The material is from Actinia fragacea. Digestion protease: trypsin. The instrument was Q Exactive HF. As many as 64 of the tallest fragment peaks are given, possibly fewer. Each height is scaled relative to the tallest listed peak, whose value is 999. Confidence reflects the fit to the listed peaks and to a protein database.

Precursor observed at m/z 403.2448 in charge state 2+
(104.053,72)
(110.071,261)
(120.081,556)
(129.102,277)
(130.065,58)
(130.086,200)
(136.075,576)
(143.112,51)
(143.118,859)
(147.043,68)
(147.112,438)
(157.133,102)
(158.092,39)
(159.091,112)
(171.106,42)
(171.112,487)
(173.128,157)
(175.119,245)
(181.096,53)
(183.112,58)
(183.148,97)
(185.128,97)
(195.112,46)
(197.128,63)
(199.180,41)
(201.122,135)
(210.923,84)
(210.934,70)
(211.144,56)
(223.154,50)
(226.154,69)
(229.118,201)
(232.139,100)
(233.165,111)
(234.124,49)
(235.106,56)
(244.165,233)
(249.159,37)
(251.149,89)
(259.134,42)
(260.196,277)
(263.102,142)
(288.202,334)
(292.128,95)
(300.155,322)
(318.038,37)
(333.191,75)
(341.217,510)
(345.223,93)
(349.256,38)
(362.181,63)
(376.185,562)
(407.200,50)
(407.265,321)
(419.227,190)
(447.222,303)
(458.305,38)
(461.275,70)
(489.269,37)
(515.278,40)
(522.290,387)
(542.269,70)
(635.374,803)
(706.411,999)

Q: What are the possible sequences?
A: VAIDFIK (firm, 99%)

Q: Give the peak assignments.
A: 120.081 -> imm F, 129.102 -> y1-H2O, 130.086 -> y1-NH3, 143.118 -> a2, 147.112 -> y1, 157.133 -> internal AI-CO, 171.112 -> b2, 185.128 -> internal AI, 201.122 -> internal ID-CO, 229.118 -> internal ID, 235.106 -> internal DF-CO, 260.196 -> y2, 263.102 -> internal DF, 300.155 -> internal AID, 376.185 -> internal IDF, 407.265 -> y3, 447.222 -> internal AIDF, 489.269 -> internal IDFI, 522.290 -> y4, 635.374 -> y5, 706.411 -> y6

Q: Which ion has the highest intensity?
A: Assignment for m/z 706.411: y6, i.e. the last 6 residues (AIDFIK), charge 1+.

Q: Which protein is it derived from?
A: Coadhesin-like (LOC116298718, A0A6P8I726, Actinia tenebrosa), residues 249 to 255.